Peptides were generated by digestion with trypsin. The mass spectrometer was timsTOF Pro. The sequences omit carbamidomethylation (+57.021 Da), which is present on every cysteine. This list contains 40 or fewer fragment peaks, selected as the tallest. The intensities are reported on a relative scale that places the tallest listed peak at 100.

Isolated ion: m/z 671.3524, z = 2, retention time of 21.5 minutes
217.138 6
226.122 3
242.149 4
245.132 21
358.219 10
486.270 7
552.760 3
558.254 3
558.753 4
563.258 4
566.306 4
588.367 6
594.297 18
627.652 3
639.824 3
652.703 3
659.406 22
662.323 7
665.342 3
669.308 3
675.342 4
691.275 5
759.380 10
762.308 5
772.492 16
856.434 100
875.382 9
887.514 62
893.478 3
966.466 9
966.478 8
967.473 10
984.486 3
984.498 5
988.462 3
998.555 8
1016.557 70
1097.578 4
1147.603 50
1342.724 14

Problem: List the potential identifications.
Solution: IMIQPPVYHPF [0.99]

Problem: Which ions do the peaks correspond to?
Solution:
a2 217.14
b2 245.13
b3 358.22
b4 486.27
y4 563.26
b5-NH3 566.31
y5 662.32
y6 759.38
y7 856.43
y8-NH3 967.47
y8 984.50
y9 1097.58